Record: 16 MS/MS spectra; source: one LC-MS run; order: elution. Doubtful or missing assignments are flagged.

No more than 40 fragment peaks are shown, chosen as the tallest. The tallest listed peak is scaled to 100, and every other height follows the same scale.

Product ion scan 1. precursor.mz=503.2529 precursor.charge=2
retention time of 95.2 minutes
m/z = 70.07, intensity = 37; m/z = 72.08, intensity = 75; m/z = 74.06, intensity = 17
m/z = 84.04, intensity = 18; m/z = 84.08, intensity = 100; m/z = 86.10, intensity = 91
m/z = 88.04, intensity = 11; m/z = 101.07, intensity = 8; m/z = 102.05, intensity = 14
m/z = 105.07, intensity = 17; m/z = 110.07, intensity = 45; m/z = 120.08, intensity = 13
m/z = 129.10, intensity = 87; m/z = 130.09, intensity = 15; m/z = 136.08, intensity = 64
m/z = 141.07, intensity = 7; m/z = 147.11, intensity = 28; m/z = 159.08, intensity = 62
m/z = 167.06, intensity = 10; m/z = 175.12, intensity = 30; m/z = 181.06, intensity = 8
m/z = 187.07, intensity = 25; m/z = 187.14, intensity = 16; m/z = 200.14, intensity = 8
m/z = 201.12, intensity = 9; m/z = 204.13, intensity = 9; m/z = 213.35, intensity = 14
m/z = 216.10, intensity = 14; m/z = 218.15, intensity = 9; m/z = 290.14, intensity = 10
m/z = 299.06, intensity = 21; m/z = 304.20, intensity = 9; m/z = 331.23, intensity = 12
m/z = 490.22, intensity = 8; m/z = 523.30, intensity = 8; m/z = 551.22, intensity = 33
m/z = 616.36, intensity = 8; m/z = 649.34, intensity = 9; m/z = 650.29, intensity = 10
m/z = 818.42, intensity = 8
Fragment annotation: K-NH3 immonium 84.08 | D immonium 88.04 | F immonium 120.08 | y1-H2O 129.10 | y1-NH3 130.09 | Y immonium 136.08 | y1 147.11 | b2 200.14
Sequence: KAYADFYK
How sure: uncertain
Other candidates: KAVEEMNGK - outside chance

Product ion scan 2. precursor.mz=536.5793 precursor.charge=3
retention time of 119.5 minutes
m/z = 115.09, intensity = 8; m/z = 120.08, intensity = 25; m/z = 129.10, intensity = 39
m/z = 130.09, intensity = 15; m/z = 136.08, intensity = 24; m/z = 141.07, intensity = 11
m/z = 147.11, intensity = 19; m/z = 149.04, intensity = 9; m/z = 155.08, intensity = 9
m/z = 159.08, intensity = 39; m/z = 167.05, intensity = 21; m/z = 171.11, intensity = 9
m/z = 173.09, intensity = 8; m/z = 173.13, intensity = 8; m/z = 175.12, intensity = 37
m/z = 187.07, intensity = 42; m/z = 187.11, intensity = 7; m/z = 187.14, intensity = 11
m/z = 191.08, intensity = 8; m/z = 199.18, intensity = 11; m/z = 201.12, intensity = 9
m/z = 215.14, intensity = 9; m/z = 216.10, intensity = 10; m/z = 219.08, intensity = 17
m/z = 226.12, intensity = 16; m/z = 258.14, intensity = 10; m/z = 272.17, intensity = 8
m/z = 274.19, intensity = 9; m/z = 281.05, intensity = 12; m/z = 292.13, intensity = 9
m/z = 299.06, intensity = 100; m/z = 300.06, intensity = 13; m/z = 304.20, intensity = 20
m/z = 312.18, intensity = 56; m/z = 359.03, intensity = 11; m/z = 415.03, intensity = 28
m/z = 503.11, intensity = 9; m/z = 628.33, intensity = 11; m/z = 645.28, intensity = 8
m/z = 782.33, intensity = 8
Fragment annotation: a2 159.08 | y1 175.12 | b2 187.07 | y2 312.18 | y5 645.28 | y6 782.33
Sequence: DAEPQTALHSMDHR
How sure: probable
Calculated mass: 1606.7158 Da | Precursor error: +0.2 ppm

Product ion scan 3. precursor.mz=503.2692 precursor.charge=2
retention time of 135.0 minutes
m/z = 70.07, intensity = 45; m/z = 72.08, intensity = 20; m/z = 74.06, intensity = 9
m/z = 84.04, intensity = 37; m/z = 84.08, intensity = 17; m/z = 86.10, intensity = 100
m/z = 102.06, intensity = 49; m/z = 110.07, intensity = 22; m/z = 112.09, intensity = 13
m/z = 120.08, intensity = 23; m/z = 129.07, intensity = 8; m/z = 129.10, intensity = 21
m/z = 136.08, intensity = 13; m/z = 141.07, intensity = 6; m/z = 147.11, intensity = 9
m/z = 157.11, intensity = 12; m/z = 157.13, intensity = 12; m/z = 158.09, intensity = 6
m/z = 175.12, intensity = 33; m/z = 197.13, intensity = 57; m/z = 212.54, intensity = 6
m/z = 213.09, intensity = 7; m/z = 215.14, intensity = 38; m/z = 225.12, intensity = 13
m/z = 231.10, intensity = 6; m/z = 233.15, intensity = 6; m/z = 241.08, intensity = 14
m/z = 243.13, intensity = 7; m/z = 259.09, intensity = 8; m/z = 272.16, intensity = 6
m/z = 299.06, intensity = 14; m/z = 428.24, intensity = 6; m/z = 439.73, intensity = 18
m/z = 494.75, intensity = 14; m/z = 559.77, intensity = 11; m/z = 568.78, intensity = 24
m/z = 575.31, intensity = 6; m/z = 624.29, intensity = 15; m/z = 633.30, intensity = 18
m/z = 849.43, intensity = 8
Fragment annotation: P immonium 70.07 | V immonium 72.08 | L/I immonium 86.10 | R-NH3 immonium 112.09 | F immonium 120.08 | y1-H2O 157.11 | y1-NH3 158.09 | y1 175.12 | precursor-NH3(2+) 494.75 | y7 849.43
Sequence: RPFVGC(+58.01)LR
How sure: probable
Calculated mass: 1004.5226 Da | Precursor error: +1.3 ppm

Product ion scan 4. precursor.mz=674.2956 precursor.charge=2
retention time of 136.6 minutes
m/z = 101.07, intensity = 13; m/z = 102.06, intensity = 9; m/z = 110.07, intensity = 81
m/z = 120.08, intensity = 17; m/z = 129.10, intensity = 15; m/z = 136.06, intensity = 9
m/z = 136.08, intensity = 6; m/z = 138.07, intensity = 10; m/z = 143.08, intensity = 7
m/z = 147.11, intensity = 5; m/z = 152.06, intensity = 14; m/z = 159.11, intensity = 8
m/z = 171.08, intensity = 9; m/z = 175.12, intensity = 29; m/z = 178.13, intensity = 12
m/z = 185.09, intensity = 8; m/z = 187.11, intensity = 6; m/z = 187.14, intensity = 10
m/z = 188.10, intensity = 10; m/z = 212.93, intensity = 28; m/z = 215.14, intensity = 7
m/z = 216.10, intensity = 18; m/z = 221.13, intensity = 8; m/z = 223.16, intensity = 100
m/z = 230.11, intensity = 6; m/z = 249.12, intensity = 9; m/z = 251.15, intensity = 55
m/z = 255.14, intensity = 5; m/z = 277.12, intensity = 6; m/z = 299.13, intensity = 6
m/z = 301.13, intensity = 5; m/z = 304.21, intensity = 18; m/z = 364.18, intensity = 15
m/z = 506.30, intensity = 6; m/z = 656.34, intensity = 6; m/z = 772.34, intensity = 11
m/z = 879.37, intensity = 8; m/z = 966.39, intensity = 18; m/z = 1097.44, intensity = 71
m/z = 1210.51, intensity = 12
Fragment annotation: E immonium 102.06 | H immonium 110.07 | y1 175.12 | int(SP) 185.09 | a2 223.16 | b2 251.15 | b3-H2O 364.18 | y7 879.37 | y8 966.39 | y9 1097.44
Sequence: HIMSC(+58.01)SPMVER
How sure: secure
Calculated mass: 1346.5781 Da | Precursor error: -1.1 ppm

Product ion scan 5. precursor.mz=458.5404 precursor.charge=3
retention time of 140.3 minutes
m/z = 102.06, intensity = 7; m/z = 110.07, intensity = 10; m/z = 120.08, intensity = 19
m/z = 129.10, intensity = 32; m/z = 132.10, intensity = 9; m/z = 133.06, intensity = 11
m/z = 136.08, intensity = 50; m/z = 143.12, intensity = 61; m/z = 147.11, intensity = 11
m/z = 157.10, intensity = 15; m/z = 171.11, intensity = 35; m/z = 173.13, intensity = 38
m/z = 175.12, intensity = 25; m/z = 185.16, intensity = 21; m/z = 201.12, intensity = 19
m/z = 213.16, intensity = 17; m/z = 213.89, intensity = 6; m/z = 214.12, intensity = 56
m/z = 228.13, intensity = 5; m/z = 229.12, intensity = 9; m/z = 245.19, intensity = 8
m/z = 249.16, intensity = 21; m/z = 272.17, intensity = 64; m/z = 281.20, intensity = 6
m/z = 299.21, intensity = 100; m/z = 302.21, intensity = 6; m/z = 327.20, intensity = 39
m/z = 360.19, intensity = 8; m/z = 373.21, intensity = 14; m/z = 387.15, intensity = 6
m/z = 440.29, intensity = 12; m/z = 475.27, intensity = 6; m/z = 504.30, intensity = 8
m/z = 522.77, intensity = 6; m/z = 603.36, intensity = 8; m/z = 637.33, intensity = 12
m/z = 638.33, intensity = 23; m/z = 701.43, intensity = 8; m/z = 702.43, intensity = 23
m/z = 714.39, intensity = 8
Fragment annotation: H immonium 110.07 | F immonium 120.08 | Y immonium 136.08 | y1 175.12
Sequence: DQPC(+58.01)YIFHHR
How sure: uncertain

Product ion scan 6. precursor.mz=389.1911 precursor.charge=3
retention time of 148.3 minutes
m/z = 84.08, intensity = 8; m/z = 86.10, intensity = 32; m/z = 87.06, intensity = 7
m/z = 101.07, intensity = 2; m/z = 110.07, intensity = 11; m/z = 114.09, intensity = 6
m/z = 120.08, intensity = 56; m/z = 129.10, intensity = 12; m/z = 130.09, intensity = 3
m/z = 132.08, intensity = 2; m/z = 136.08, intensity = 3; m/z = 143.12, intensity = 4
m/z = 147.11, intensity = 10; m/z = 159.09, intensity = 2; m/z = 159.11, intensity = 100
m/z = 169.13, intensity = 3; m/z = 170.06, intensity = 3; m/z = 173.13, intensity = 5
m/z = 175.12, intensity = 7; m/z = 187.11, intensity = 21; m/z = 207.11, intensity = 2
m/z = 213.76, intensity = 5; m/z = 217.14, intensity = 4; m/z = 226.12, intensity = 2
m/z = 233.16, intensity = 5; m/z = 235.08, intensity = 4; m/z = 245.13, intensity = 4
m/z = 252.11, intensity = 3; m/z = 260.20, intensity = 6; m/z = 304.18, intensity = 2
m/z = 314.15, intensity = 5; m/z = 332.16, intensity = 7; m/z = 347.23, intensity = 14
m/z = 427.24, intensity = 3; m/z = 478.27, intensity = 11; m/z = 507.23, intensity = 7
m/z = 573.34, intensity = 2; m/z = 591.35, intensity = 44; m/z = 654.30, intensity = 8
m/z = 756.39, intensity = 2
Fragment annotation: L/I immonium 86.10 | N immonium 87.06 | H immonium 110.07 | F immonium 120.08 | y1 175.12 | a2 233.16 | y4 507.23 | y5 654.30
Sequence: FLNHFSNMR
How sure: probable
Calculated mass: 1164.5498 Da | Precursor error: +1.4 ppm

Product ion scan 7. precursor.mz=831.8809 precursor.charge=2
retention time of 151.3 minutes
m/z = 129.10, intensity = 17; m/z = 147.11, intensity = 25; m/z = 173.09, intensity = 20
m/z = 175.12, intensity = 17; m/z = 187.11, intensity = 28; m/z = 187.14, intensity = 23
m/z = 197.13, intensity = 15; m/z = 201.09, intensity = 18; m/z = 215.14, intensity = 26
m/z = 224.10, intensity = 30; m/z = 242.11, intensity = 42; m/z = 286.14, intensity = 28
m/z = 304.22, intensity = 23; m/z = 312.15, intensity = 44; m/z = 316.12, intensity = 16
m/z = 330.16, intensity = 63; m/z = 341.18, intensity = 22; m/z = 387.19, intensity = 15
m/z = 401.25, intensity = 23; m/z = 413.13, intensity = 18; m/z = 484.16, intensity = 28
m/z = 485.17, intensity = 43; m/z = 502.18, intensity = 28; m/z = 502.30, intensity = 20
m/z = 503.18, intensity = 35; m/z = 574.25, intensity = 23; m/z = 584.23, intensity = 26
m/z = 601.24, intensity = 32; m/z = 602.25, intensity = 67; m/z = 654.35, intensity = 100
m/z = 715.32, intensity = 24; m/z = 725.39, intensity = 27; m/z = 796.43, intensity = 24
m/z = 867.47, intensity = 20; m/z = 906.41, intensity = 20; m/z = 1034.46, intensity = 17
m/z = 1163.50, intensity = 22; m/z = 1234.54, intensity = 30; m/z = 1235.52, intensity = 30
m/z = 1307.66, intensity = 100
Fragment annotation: y1-H2O 129.10 | y1 147.11 | a2 187.14 | b2-H2O 197.13 | b2 215.14 | int(DVA) 286.14 | b3-H2O 312.15 | b3 330.16 | int(TDVA) 387.19 | y4 502.30 | y8 1034.46 | y9 1163.50 | y10 1234.54
Sequence: LTDVAEEC(+58.01)QNNQLK
How sure: probable
Calculated mass: 1661.7567 Da | Precursor error: -5.7 ppm

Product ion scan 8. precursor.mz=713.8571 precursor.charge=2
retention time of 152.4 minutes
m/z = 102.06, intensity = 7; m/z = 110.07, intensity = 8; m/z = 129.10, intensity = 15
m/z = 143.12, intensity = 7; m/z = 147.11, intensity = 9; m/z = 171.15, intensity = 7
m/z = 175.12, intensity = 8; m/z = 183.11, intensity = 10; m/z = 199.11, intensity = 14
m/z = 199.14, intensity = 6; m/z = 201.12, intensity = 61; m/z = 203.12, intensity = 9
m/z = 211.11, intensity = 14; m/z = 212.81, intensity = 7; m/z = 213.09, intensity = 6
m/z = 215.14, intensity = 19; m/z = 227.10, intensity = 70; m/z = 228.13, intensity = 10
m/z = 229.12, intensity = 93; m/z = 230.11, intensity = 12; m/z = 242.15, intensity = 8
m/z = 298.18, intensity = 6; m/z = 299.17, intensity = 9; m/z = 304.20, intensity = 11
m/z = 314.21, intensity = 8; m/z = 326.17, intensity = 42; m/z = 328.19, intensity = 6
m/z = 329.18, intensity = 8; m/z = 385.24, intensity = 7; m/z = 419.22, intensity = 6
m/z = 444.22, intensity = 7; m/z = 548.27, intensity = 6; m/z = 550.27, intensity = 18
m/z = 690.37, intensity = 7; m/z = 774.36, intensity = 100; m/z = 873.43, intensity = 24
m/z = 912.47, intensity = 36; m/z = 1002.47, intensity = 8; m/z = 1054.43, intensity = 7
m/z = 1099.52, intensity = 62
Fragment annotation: a1 102.06 | y1-H2O 129.10 | y1 147.11 | int(VV-CO) 171.15 | int(PE-CO) 199.11 | int(VV) 199.14 | a2 201.12 | b2-H2O 211.11 | int(PE) 227.10 | b2 229.12 | int(VPE) 326.17 | b3 328.19 | y4 419.22 | y5 548.27 | y10(2+) 550.27 | y7 774.36 | y8 873.43 | y9 1002.47 | y10 1099.52
Sequence: EVVPEVPEEQGSK
How sure: secure
Calculated mass: 1425.6987 Da | Precursor error: +0.6 ppm

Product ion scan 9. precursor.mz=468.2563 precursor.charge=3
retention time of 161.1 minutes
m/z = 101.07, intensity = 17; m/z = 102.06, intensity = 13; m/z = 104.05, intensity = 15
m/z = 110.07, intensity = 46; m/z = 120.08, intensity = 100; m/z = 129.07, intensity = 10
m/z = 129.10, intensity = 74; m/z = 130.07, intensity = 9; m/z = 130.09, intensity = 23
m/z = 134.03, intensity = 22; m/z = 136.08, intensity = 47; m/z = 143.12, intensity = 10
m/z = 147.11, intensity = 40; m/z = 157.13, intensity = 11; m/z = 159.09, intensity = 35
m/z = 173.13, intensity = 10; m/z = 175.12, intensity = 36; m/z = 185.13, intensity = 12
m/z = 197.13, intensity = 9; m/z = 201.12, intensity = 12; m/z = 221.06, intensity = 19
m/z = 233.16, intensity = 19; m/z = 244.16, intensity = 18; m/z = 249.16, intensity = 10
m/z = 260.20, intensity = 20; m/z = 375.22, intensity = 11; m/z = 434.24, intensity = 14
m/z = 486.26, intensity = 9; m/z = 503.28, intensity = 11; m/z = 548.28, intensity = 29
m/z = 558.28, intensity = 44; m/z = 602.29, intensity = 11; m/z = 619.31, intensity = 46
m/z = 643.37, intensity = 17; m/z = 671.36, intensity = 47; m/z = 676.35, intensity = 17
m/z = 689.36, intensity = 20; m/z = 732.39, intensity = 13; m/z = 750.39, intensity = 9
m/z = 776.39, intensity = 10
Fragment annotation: Q immonium 101.07 | W immonium 159.09 | y1 175.12 | y4 434.24 | y5 548.28 | b4 558.28 | y6-NH3 602.29 | y6 619.31 | a5 643.37 | b5 671.36 | y7 732.39
Sequence: RWSQLLANSATR
How sure: secure
Calculated mass: 1401.7477 Da | Precursor error: -0.4 ppm

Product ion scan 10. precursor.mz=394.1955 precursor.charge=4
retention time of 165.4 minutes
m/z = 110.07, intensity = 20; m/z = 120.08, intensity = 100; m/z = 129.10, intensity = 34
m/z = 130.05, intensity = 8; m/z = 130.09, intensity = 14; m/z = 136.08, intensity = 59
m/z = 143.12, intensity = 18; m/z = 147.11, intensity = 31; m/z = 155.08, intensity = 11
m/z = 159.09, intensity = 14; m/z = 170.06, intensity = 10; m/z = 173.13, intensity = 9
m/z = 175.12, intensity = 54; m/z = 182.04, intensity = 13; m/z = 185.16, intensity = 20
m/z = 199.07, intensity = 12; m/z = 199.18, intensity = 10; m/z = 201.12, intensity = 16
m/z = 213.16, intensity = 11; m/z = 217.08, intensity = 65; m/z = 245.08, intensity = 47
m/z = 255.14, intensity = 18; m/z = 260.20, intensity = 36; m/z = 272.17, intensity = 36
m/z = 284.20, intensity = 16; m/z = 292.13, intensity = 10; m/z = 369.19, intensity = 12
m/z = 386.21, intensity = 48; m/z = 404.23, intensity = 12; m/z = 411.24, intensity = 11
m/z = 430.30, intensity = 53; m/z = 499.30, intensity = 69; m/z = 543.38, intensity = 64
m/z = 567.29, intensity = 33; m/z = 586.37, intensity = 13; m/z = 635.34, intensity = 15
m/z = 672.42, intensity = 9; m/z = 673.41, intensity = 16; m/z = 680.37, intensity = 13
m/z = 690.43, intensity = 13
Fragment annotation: H immonium 110.07 | F immonium 120.08 | Y immonium 136.08 | W immonium 159.09 | y1 175.12 | y3 411.24 | y5 635.34
Sequence: WNQTFVYSHVHR
How sure: probable
Calculated mass: 1572.7586 Da | Precursor error: -3.6 ppm
Probable second peptide in the scan: KFQYLLNPR (3+), giving y2 272.17 | y3 386.21 | b3 404.23 | y4 499.30 | b4 567.29 | b5 680.37

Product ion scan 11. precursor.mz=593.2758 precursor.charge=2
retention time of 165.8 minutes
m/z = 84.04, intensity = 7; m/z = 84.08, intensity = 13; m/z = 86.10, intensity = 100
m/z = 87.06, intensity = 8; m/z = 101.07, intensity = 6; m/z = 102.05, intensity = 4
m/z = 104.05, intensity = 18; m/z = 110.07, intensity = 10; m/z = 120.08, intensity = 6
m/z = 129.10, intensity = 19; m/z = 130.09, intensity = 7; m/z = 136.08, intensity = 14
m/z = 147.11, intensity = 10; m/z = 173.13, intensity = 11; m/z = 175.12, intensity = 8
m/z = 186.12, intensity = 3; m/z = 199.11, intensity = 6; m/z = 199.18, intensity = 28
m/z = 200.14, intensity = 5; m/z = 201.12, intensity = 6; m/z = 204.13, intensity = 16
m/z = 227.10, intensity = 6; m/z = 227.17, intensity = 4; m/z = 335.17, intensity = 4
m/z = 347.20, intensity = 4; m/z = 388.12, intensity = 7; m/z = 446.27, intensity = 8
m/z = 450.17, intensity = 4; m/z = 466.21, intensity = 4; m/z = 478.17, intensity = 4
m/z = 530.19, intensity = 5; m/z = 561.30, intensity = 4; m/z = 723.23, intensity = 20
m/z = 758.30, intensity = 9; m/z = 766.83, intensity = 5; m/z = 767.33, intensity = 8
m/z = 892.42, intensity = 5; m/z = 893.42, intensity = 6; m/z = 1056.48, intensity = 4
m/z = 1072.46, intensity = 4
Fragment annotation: K-NH3 immonium 84.08 | L/I immonium 86.10 | N immonium 87.06 | F immonium 120.08 | y1-H2O 129.10 | y1-NH3 130.09 | y1 147.11 | a2 173.13 | b2 201.12 | y6 758.30 | y9 1072.46
Sequence: ISNITC(+58.01)DSFK
How sure: probable
Calculated mass: 1184.5383 Da | Precursor error: -1.1 ppm

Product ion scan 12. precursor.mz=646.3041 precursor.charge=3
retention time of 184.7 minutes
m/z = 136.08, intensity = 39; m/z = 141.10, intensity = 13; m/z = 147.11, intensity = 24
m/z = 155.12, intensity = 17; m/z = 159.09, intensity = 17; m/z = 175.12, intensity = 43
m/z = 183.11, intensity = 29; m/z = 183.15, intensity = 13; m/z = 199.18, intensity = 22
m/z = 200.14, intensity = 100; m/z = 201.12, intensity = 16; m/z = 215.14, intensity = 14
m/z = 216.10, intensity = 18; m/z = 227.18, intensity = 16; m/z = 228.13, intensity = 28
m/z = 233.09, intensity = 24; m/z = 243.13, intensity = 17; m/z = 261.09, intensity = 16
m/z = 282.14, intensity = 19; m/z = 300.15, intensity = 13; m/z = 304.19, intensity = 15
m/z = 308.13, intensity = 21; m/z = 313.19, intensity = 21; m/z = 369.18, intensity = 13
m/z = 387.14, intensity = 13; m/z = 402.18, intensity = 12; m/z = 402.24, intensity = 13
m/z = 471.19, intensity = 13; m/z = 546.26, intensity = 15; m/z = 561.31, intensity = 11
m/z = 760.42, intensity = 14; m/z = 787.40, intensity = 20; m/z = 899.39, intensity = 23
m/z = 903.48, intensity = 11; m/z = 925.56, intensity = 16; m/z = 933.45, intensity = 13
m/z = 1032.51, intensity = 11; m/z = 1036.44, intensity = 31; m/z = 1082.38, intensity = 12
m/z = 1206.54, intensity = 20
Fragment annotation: Y immonium 136.08 | y1 147.11 | a2 200.14 | b2 228.13 | y2 308.13 | y3 471.19 | y7 899.39 | y8 1036.44 | y10 1206.54
Sequence: NLDSTTVAVHGEEIYC(+58.01)K
How sure: probable
Calculated mass: 1935.8884 Da | Precursor error: +1.1 ppm

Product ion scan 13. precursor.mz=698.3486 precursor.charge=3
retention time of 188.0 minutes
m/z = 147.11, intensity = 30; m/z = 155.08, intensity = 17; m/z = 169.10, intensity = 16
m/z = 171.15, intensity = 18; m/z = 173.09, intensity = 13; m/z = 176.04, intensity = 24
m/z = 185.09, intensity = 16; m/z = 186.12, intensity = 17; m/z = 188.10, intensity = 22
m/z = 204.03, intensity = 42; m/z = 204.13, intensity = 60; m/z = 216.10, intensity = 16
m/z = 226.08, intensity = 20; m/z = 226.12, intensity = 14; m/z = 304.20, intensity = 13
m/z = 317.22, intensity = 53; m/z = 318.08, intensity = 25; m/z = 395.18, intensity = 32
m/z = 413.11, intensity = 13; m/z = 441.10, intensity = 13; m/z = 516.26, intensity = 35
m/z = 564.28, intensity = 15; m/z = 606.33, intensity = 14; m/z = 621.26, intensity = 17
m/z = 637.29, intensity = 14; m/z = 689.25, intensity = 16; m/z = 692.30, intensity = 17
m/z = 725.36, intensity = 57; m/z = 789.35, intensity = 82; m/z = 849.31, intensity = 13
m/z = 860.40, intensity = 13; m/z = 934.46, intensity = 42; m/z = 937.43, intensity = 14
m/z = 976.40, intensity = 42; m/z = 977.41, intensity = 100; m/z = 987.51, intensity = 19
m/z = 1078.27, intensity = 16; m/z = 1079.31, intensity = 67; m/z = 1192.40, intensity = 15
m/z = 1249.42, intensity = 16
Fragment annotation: y11(2+) 516.26 | y7 637.29 | y10 934.46
Sequence: STGGPPGSGPLPGPPSLSSGSGSR
How sure: uncertain
Probable second peptide in the scan: ATAEFSTQTPSLAPASDM(+15.99)PR (3+), giving b2 173.09 | y5 621.26 | y6 692.30 | y7 789.35 | y8 860.40 | b9 937.43

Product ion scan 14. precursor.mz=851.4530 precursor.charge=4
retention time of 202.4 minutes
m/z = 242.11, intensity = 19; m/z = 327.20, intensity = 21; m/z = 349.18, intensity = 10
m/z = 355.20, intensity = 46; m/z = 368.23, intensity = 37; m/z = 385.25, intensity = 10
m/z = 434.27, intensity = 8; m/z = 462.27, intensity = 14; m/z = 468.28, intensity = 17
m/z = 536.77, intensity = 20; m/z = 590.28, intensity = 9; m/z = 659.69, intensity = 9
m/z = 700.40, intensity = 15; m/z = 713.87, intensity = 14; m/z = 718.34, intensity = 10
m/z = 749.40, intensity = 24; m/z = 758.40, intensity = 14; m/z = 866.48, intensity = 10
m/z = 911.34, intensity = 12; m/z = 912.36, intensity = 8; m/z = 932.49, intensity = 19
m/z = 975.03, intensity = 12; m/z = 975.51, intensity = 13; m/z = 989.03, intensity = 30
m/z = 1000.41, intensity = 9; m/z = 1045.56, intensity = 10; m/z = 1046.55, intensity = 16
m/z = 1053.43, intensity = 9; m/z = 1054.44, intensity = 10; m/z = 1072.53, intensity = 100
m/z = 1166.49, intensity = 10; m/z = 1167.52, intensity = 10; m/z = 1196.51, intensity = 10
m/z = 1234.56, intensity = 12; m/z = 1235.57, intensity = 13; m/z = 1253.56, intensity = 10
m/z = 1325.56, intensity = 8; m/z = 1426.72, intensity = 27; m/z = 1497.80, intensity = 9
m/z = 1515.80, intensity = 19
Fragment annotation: int(GSP) 242.11 | int(PPPG) 349.18 | int(GLPS) 355.20 | int(PPPGL) 462.27 | y11(2+) 536.77 | y6 590.28 | b20(3+) 659.69 | y15(2+) 713.87 | y7 718.34 | b15-H2O(2+) 749.40 | b15(2+) 758.40 | b8 866.48 | b19(2+) 932.49 | b20(2+) 989.03 | y11 1072.53 | y15 1426.72 | b15-H2O 1497.80 | b15 1515.80
Sequence: RLNNLSPAPHLASGSPPPGLPSGLPSGLQSGSPSR
How sure: uncertain

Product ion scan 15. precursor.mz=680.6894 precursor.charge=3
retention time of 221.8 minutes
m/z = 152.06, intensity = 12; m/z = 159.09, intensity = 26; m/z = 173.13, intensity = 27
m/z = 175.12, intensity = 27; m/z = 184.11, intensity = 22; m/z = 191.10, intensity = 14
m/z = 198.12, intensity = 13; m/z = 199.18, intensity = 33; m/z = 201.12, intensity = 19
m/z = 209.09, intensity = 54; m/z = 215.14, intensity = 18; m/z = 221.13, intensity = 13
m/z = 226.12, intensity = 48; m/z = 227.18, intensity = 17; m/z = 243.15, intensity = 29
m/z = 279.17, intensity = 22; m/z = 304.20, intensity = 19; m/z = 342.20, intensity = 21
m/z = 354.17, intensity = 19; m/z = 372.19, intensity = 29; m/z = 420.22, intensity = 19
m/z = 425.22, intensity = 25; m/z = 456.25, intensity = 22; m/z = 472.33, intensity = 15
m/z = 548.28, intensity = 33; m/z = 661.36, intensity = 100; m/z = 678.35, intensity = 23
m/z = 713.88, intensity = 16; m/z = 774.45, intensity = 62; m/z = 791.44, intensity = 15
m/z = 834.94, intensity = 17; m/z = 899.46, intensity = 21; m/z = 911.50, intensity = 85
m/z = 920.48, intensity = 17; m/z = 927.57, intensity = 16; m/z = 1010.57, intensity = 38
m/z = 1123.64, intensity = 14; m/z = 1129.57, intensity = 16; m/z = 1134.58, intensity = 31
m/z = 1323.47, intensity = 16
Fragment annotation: y1 175.12 | int(IL-CO) 199.18 | b2-NH3 226.12 | int(IL) 227.18 | b2 243.15 | b3-H2O 354.17 | b3 372.19 | y4 420.22 | y8(2+) 456.25 | y5 548.28 | y6 661.36 | y12(2+) 678.35 | y13(2+) 713.88 | y7 774.45 | y15(2+) 834.94 | y16(2+) 899.46 | y8 911.50 | y9 1010.57 | y10 1123.64
Sequence: NKEELAC(+58.01)ALVHILQSTGR
How sure: secure
Calculated mass: 2039.0470 Da | Precursor error: -0.3 ppm

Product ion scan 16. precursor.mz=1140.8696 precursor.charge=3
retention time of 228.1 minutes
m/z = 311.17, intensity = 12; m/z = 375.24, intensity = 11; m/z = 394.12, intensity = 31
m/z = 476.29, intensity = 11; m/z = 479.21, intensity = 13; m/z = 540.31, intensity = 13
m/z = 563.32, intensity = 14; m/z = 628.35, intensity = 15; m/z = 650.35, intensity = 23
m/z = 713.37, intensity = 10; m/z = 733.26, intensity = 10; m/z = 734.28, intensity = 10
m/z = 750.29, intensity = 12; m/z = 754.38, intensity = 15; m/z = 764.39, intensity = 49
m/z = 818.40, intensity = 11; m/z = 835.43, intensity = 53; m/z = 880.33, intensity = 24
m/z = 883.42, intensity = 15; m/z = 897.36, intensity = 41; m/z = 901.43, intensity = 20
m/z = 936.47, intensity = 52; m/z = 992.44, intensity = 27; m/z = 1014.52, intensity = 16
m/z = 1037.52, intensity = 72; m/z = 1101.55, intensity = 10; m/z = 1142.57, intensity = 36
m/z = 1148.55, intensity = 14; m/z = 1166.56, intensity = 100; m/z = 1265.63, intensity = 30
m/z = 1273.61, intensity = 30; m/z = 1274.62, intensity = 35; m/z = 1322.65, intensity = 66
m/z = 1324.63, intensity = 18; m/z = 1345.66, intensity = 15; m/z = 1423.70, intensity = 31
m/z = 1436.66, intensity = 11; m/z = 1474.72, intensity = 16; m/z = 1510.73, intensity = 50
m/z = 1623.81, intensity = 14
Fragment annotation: y3 375.24 | b3 394.12 | y4 476.29 | y5 563.32 | y6 650.35 | b6-NH3 733.26 | b6 750.29 | y7 764.39 | y8-NH3 818.40 | y8 835.43 | b7-NH3 880.33 | b7 897.36 | y9 936.47 | y10 1037.52 | y11-H2O 1148.55 | y11 1166.56 | y12 1265.63 | y13 1322.65 | y14 1423.70 | b12 1436.66 | y15 1510.73 | y16 1623.81
Sequence: YDDIENFPLSELMTEISTGVETTANSSTSLR
How sure: secure
Calculated mass: 3419.5926 Da | Precursor error: -1.7 ppm

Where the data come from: Species in the dataset: Callithrix jacchus and Mus musculus. The study tracks how the protein composition of the postsynaptic density changes during brain development in mice (2 to 12 weeks) and common marmosets (0 to 24 months) using label-free proteomics of purified postsynaptic density fractions. This dataset holds a single marmoset brain run, so it supports no within-dataset comparison. Sample details: health: normal; time: adult; extract: postsynaptic density fraction. The digesting enzyme was trypsin. Instrument and fragmentation method: Q Exactive HF-X, HCD.